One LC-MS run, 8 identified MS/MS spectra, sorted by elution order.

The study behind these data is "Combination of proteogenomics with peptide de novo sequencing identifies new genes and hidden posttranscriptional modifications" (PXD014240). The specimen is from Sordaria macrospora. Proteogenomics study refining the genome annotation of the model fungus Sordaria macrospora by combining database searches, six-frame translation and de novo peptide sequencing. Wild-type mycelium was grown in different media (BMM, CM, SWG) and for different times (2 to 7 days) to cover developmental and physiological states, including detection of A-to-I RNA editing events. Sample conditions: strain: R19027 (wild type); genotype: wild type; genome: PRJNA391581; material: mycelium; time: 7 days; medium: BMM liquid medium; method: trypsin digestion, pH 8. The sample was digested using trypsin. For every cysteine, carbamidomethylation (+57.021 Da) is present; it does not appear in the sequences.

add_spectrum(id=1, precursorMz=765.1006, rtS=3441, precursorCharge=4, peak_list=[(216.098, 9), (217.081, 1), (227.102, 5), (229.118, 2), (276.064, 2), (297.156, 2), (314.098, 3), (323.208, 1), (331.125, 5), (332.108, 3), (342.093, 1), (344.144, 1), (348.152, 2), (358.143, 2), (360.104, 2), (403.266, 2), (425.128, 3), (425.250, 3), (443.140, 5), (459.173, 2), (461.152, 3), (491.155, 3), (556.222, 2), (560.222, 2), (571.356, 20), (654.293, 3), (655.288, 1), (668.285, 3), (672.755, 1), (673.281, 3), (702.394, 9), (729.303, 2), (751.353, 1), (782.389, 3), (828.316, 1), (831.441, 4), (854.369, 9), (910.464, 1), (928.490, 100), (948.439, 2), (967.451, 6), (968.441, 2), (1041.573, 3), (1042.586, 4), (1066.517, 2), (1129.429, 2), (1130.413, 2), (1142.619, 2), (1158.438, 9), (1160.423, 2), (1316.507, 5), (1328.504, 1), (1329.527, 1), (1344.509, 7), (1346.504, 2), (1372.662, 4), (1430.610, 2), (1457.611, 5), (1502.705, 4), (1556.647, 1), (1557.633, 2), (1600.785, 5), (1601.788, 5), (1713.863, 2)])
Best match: SQDCPPKDDDWLVEDDTLPEMPAGAKK, probability 99%
Peak identities:
928.49 y9
571.36 y6
702.39 y7
1158.44 b10
216.10 b2
1344.51 b11
1601.79 y15 13C
227.10 internal PE
1600.79 y15
331.13 b3
1457.61 b12
1372.66 y13
831.44 y8
314.10 b3-NH3
1041.57 y10
461.15 internal EDDT
668.29 internal PPKDDD
491.16 b4
425.25 internal PAGAK
332.11 internal DDT
229.12 internal VE
459.17 internal VEDD
358.14 internal PEM
1713.86 y16
1142.62 y11
729.30 b12 2+
360.10 internal EDD
297.16 internal PAGA
276.06 internal DC
403.27 y4
751.35 y14 2+
344.14 internal VED
217.08 internal DT
342.09 internal EDD-H2O
323.21 internal PPK
1556.65 b13
672.76 b11 2+

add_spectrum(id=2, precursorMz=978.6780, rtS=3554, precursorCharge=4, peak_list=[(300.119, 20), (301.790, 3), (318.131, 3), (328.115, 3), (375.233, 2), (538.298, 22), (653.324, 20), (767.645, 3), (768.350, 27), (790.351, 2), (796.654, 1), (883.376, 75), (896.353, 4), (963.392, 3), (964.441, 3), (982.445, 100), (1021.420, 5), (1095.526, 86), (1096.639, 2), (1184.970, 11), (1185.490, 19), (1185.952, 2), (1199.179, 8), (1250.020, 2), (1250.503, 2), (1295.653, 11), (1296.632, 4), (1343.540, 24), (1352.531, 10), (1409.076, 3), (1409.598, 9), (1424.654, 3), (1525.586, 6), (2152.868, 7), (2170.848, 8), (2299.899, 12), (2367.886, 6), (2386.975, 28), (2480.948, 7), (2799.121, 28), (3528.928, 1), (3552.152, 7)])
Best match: TSEPDDENEEEHLPEHENLNEESIIVDDDYLSR, probability 90%
Peak identities:
982.45 y8
1095.53 y9
883.38 y7
2799.12 b24-H2O
768.35 y6
1343.54 b23-H2O 2+
538.30 y4
653.32 y5
300.12 b3-H2O
1295.65 y11
1352.53 b23 2+
1525.59 b13
318.13 b3
964.44 y8-H2O
1409.08 b24 2+
328.12 internal PDD
375.23 y3

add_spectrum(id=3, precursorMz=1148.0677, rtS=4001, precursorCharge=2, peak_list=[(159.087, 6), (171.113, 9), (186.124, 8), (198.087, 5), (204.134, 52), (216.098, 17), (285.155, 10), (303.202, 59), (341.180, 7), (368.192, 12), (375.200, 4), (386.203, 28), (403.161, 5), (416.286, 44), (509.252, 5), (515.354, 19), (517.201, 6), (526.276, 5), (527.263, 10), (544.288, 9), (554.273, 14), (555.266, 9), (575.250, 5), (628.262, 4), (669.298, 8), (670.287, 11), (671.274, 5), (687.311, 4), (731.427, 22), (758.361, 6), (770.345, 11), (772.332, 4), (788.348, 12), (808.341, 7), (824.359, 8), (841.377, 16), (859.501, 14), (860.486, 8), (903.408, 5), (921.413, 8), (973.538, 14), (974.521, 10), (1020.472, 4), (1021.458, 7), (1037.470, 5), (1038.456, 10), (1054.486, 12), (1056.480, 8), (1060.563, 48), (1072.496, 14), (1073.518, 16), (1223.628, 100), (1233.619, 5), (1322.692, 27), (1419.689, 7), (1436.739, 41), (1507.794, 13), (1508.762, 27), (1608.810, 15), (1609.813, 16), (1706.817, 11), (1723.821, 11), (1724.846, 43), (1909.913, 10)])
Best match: GLNTWDTANVYSNGASEVIVGK, probability 99%
Peak identities:
1223.63 y12
303.20 y3
204.13 y2
1060.56 y11
416.29 y4
1436.74 y14
386.20 b4
1322.69 y13
731.43 y7
515.35 y5
216.10 internal NT
841.38 b8-H2O
1609.81 y16 13C
1608.81 y16
554.27 b5-H2O
1072.50 b10
859.50 y9
973.54 y10
1507.79 y15
368.19 b4-H2O
1054.49 b10-H2O
788.35 b7
670.29 b6-NH3
770.35 b7-H2O
1706.82 y17-NH3
1723.82 y17
285.16 b3
1909.91 y18
171.11 b2
186.12 y2-H2O
669.30 b6-H2O
1419.69 y14-NH3
517.20 internal NTWD
403.16 internal TWD
198.09 internal NT-H2O
687.31 b6

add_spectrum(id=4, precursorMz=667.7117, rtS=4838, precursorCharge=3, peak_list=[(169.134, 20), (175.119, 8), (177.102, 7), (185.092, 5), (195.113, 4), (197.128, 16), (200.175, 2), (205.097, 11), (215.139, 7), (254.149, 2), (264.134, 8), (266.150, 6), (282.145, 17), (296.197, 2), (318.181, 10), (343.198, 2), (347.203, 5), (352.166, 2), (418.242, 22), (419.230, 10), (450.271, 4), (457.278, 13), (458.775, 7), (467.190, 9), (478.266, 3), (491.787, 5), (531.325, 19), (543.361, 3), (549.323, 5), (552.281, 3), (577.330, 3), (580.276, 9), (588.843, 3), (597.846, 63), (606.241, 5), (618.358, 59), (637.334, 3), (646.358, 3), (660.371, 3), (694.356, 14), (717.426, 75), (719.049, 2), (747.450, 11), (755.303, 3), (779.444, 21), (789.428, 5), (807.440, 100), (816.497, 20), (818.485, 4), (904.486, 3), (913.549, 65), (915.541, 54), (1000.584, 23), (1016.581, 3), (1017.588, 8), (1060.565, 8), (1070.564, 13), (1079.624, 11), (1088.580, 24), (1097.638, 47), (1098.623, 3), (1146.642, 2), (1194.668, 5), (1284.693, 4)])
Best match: KVDFFGLPPSPVVSLATAR, probability 99%
Peak identities:
807.44 b7
717.43 y7
913.55 y9
597.85 y12 2+
618.36 y6
1097.64 y11
1088.58 b10
1000.58 y10
418.24 y4
779.44 a7
169.13 internal PV-CO
816.50 y8
531.33 y5
282.15 internal PPS
197.13 internal PV
694.36 b6
1070.56 b10-H2O
457.28 y9 2+
1079.62 y11-H2O
467.19 internal DFFG
175.12 y1
264.13 internal PPS-H2O
789.43 b7-H2O
347.20 y3
491.79 y10-H2O 2+
549.32 y11 2+
185.09 internal PS
1284.69 b12
195.11 internal PP
478.27 internal PPSPV
904.49 b8
637.33 b5
588.84 y12-H2O 2+
296.20 internal PVV
200.18 a2
343.20 b3
352.17 internal FFG
Looks chimeric with: GFLTPAGFGVVLR (2+, m/z 667.39): b2 205.10, b3 318.18, b4 419.23, y5 543.36, y7 747.45, y8 818.49, y9 915.54

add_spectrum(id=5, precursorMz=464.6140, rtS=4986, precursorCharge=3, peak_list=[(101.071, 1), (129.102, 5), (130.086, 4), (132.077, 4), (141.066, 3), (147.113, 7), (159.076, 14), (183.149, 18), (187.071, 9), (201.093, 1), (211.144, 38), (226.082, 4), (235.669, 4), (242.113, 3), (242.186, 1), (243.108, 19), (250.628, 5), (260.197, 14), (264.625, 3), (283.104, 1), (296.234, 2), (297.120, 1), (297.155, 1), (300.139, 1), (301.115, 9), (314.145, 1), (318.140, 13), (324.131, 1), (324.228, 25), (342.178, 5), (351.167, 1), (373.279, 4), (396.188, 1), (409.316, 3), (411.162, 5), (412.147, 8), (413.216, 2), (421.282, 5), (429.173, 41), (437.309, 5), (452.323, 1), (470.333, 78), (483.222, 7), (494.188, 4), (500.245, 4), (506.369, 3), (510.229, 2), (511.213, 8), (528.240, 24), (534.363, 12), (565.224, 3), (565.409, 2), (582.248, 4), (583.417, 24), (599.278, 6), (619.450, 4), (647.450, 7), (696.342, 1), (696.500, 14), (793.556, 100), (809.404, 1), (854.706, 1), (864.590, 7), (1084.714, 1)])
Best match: DANQVAPLLPLIK, probability 99%
Peak identities:
793.56 y7
470.33 y4
429.17 b4
211.14 internal PL
324.23 internal PLL
528.24 b5
583.42 y5
243.11 internal NQ
183.15 internal PL-CO
696.50 y6
159.08 a2
260.20 y2
534.36 internal PLLPL
187.07 b2
301.12 b3
412.15 b4-NH3
511.21 b5-NH3
147.11 y1
647.45 internal PLLPLI
864.59 y8
599.28 b6
421.28 internal PLLP
437.31 internal LLPL
129.10 y1-H2O
342.18 internal NQV
411.16 b4-H2O
500.25 a5
373.28 y3
235.67 y4 2+
130.09 y1-NH3
582.25 b6-NH3
510.23 b5-H2O
413.22 internal ANQV
242.19 y2-H2O
283.10 b3-H2O
314.15 internal ANQ
101.07 imm Q
452.32 y4-H2O

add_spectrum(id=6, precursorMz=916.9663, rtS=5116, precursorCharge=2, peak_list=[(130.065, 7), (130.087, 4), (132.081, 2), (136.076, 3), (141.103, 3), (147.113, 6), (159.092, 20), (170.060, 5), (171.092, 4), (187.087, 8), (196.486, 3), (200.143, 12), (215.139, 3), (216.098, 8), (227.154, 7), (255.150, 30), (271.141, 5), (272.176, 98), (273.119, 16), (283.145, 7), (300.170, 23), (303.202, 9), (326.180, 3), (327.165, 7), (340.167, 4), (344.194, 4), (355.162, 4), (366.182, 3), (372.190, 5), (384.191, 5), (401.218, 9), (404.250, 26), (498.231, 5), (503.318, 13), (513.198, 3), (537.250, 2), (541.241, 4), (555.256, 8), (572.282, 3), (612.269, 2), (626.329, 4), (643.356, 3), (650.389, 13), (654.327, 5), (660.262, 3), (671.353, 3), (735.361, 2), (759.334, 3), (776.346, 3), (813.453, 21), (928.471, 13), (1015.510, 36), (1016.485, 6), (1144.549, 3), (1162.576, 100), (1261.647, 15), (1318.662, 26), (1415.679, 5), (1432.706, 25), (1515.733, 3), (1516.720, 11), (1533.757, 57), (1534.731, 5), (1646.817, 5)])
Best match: WITNGVFSDYFVTGVK, probability 99%
Peak identities:
1162.58 y10
272.18 a2
1533.76 y14
1015.51 y9
1318.66 y12
404.25 y4
1432.71 y13
300.17 b2
813.45 y7
159.09 imm W
273.12 internal TNG
1261.65 y11
650.39 y6
503.32 y5
928.47 y8
1516.72 y14-NH3
303.20 y3
401.22 b3
555.26 b5-NH3
216.10 internal TN
147.11 y1
654.33 b6-NH3
1415.68 y13-NH3
271.14 internal NGV
372.19 internal TNGV
498.23 b4-NH3
130.09 y1-NH3
1515.73 y14-H2O
513.20 internal FSDY
136.08 imm Y
643.36 a6
572.28 b5
215.14 internal IT
671.35 b6

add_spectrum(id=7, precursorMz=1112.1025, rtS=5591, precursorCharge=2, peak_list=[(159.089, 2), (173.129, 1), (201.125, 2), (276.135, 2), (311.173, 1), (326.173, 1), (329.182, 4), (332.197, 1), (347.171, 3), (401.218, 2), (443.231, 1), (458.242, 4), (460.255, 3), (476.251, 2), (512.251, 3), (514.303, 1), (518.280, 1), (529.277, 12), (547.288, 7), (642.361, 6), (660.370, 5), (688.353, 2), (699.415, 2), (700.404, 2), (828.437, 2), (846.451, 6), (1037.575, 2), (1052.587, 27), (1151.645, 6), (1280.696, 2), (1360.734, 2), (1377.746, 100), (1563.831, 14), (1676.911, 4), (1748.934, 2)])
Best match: SIQFALWPEVPAANPALTAAR, probability 99%
Peak identities:
1377.75 y14
1052.59 y11
1563.83 y15
529.28 b5-H2O
547.29 b5
642.36 b6-H2O
846.45 b7
1151.65 y12
660.37 b6
1676.91 y16
329.18 b3
458.24 b4-H2O
347.17 internal QFA
512.25 internal WPEV
460.26 internal IQFA
828.44 b7-H2O
1280.70 y13
699.42 y7
401.22 y4-NH3
1360.73 y14-NH3
476.25 b4
201.13 b2
276.14 internal QF
159.09 imm W
311.17 b3-H2O
332.20 internal FAL
514.30 y5-NH3
326.17 internal PEV
173.13 a2
518.28 y11-NH3 2+

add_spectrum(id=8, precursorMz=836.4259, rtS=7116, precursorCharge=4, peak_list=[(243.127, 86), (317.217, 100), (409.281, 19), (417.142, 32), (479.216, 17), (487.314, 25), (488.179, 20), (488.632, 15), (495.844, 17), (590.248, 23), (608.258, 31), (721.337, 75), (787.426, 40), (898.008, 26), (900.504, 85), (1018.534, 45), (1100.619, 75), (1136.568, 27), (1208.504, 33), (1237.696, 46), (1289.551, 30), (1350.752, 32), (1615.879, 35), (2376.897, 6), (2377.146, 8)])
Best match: IEDSYIWDDAVIEDGATVLHSIIANDAVIGK, probability 90%
Peak identities:
317.22 y3
900.50 y9
1100.62 y11
721.34 b6
1237.70 y12
1018.53 y20 2+
787.43 y8
1208.50 b10
1350.75 y13
608.26 b5
1289.55 b11-H2O
487.31 y5
590.25 b5-H2O
488.18 internal WDDA